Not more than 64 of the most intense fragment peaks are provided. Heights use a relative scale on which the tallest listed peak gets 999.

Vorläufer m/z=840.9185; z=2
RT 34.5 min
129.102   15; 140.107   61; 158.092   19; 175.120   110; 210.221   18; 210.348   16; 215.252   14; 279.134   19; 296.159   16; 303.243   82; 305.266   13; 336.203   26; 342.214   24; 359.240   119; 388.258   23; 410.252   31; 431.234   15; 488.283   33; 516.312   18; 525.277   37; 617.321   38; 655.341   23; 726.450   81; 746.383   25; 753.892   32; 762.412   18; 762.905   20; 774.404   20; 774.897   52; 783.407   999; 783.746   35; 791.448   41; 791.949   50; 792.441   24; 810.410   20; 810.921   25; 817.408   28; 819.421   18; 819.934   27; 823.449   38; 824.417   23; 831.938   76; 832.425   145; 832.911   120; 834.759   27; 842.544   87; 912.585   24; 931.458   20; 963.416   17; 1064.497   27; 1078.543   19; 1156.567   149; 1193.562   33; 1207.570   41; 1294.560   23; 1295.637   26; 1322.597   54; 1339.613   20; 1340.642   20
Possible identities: {"DGPVRPQNAEEEK(prop)R": "90%"}
Modified residues: propionylation on K13
Chemical formula: C69H113N23O26
Monoisotopic mass: 1679.8227 Da
Cleavages seen: 8 of 13
Species: Homo sapiens
Order not fixed by the main ion series: G2-R5, P6-Q7, A9-E10
Annotation:
158.092	y1-NH3
175.120	y1
342.214	y2-NH3
359.240	y2
410.252	int(GPVR)
488.283	y3
525.277	b5
617.321	y4
746.383	y12-NH3(2+)
774.404	y13-H2O(2+)
774.897	y13-NH3(2+)
783.407	y13(2+)
817.408	y6
931.458	y7
1064.497	b10
1156.567	y9
1193.562	b11
1295.637	y10-NH3
1322.597	b12

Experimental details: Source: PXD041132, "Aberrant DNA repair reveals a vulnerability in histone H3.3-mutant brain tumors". Organism(s): Homo sapiens. Proteins were subjected to digestion with trypsin. The peptide ions were fragmented by HCD; the mass spectrometer was Q Exactive HF.